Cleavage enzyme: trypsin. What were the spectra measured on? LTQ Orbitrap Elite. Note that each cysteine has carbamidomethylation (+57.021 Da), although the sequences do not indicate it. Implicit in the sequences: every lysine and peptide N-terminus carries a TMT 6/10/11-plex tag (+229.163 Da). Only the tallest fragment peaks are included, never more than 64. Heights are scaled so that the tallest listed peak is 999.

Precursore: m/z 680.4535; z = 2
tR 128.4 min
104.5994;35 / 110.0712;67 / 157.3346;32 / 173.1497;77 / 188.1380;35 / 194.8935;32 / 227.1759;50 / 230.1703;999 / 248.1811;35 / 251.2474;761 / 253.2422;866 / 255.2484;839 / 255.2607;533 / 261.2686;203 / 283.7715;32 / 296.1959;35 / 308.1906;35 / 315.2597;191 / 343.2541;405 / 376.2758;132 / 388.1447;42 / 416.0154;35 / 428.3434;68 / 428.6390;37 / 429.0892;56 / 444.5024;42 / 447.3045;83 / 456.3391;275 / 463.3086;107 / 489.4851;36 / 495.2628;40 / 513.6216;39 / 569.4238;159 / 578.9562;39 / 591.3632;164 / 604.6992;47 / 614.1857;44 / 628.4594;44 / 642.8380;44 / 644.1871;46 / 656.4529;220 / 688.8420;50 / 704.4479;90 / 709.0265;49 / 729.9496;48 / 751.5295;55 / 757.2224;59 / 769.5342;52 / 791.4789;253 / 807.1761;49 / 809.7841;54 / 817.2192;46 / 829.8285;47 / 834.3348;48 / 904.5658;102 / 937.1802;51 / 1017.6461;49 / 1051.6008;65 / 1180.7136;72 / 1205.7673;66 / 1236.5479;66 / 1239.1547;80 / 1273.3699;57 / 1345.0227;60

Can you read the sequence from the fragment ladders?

From precursor m/z 680.4535 and charge 2+, the neutral mass comes to 1358.892 Da.

y ions read from the C-terminal end; the starting point is water plus a proton (19.018):
y1 376.2758: +357.2580 = K(+229.16)
y2 463.3086: +87.0328 = S
y3 591.3632: +128.0546 = Q
y4 704.4479: +113.0847 = L/I
y5 791.4789: +87.0310 = S
y6 904.5658: +113.0869 = L/I
y7 1017.6461: +113.0803 = L/I
From the final y ion to the full peptide (MH+): 342.25 = L/I with the terminal +229.16

b series read N-terminus first; origin at a proton (1.007):
b1 343.2541: +342.2468 = L/I with the terminal +229.16
b2 456.3391: +113.0850 = L/I
b3 569.4238: +113.0847 = L/I
b4 656.4529: +87.0291 = S
b5 769.5342: +113.0813 = L/I
Going from the last b ion to the whole peptide (MH+ minus water): 572.35 = a stretch of undetermined residues

The sequence assigned to this spectrum is LILSLQSK, and its computed mass is 1358.890 Da. Caveat: nothing in these steps tells L from I.

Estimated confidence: very high, 99%
Ion assignments:
whole tag 230.17
a1 315.26
b1 343.25
y1 376.28
a2 428.34
b2 456.34
y2 463.31
b3 569.42
y3 591.36
a4 628.46
b4 656.45
y4 704.45
b5-H2O 751.53
b5 769.53
y5 791.48
y6 904.57
y7 1017.65